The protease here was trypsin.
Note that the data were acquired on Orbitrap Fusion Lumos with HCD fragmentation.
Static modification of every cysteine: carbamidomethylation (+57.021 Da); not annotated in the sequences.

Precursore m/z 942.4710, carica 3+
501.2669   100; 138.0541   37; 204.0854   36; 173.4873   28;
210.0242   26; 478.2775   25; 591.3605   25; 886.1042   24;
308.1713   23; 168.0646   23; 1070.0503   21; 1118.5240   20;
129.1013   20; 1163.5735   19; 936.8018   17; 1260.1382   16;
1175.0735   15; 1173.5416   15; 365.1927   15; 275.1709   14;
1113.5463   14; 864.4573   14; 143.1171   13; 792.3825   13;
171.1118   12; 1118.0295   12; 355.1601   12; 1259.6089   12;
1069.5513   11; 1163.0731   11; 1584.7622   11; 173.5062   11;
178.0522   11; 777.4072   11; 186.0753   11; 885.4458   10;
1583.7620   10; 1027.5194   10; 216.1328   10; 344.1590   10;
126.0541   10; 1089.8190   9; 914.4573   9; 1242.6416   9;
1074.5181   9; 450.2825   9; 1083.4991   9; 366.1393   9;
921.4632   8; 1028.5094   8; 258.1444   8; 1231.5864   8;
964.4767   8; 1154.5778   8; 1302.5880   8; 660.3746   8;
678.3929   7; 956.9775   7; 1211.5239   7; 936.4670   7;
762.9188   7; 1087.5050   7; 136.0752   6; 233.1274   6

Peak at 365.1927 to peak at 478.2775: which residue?
Spacing 113.0848 -> leucine or isoleucine (L/I), residue mass 113.0841.

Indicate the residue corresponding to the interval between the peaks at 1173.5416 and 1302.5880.
The separation is 129.0464, consistent with glutamate (E) at residue mass 129.0426.

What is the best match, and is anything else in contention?
LGHGLLSGEYSKPALESGDGEQVPEQK [99%]

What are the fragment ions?
275.1709 (y2); 501.2669 (y4); 914.4573 (y8); 1173.5416 (y11); 1302.5880 (y12); 1583.7620 (y15); 792.3825 (y15^2+); 1074.5181 (y20^2+); 1118.0295 (y21^2+); 1259.6089 (y24^2+); 171.1118 (b2); 308.1713 (b3); 365.1927 (b4); 478.2775 (b5); 591.3605 (b6); 678.3929 (b7); 864.4573 (b9); 1027.5194 (b10); 1242.6416 (b12); 1113.5463 (b22^2+); 1163.0731 (b23^2+); 129.1013 (y1-18); 258.1444 (y2-17); 143.1171 (a2); 450.2825 (a5); 936.4670 (parent-18^3+); 936.8018 (parent-17^3+); 216.1328 (SK internal); 355.1601 (PEQ internal); 136.0752 (imm. Y); 1118.5240 (y21^2+ 13C); 1163.5735 (b23^2+ 13C); 1584.7622 (y15 13C)

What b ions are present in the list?
b2, b3, b4, b5, b6, b7, b9, b10, b12, b22 and b23.